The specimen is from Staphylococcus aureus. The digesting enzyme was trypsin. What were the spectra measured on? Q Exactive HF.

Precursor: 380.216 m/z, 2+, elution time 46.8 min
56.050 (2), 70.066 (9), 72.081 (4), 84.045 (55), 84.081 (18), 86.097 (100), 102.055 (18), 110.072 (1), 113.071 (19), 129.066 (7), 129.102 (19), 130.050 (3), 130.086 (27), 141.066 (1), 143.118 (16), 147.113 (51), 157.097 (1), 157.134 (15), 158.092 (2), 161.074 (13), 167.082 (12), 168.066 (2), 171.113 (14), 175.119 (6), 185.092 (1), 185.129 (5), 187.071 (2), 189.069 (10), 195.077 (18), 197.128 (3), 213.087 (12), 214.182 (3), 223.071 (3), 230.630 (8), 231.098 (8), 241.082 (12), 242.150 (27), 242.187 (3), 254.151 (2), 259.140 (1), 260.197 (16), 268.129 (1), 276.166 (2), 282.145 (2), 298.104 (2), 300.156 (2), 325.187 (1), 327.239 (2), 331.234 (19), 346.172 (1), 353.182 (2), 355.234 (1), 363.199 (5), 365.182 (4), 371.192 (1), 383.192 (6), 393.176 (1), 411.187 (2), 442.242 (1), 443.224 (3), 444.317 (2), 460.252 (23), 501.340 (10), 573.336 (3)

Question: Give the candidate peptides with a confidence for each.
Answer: EEGLAIK
Match confidence: almost certain

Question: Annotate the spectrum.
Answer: [(147.113, "y1"), (260.197, "y2"), (331.234, "y3"), (444.317, "y4"), (501.340, "y5"), (129.102, "y1-H2O"), (130.086, "y1-NH3"), (242.187, "y2-H2O"), (241.082, "b2-H2O"), (298.104, "b3-H2O"), (411.187, "b4-H2O"), (102.055, "a1"), (231.098, "a2"), (143.118, "internal-GL-CO"), (157.134, "internal-LA-CO"), (171.113, "internal-GL"), (185.129, "internal-LA"), (187.071, "internal-EG"), (242.150, "internal-GLA"), (282.145, "internal-EGL-H2O"), (300.156, "internal-EGL"), (355.234, "internal-GLAI"), (371.192, "internal-EGLA"), (84.045, "immonium E-H2O"), (84.081, "immonium K-NH3"), (86.097, "immonium L/I")]

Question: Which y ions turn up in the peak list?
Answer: y1, y2, y3, y4 and y5.

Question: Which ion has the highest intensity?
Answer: It is immonium L/I at m/z 86.097: the immonium ion of leucine or isoleucine.